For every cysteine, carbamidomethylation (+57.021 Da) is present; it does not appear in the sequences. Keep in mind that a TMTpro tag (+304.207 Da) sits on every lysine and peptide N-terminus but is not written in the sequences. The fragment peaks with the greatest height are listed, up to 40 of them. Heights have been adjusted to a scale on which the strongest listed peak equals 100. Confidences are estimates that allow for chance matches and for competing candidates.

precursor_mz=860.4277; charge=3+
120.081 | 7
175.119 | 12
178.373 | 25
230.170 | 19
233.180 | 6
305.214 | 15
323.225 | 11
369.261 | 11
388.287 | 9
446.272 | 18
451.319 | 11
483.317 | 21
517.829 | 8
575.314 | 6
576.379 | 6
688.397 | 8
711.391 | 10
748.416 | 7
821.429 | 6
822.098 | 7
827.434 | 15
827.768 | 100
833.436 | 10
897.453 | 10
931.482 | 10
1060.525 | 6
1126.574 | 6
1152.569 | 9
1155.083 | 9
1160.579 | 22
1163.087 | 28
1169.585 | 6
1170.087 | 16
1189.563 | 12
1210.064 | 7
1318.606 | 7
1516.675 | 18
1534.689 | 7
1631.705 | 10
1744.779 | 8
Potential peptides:
* KIDS[Phospho]EEEENELEALSR	0.99
Modified residues: phosphorylation on S4
Chemical formula: C93[13C]14H178N23[15N]4O43P
Theoretical neutral mass: 2578.2661 Da
Backbone bonds with an ion: 10 of 15
Protein: Kinesin family member 13A (Kif13a, A0A286YEC5)
Protein positions: 530-545
Measured neutral mass: 2578.261 Da
Peak labels: y1 = 175.119, whole tag = 305.214, b1(2+) = 369.261, y4 = 446.272, b3(2+) = 483.317, b4-H3PO4(2+) = 517.829, y5 = 575.314, y6 = 688.397, b7-H3PO4(2+) = 711.391, p-H3PO4(3+) = 827.768, b10-H3PO4(2+) = 897.453, y8 = 931.482, y9 = 1060.525, y10 = 1189.563, y11 = 1318.606, y13-H3PO4 = 1516.675, y14-H3PO4 = 1631.705, y15-H3PO4 = 1744.779

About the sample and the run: The biological source of the sample is Mus musculus. The peptides come from proteins digested with trypsin. Precursors were fragmented using HCD; instrument: Orbitrap Fusion Lumos.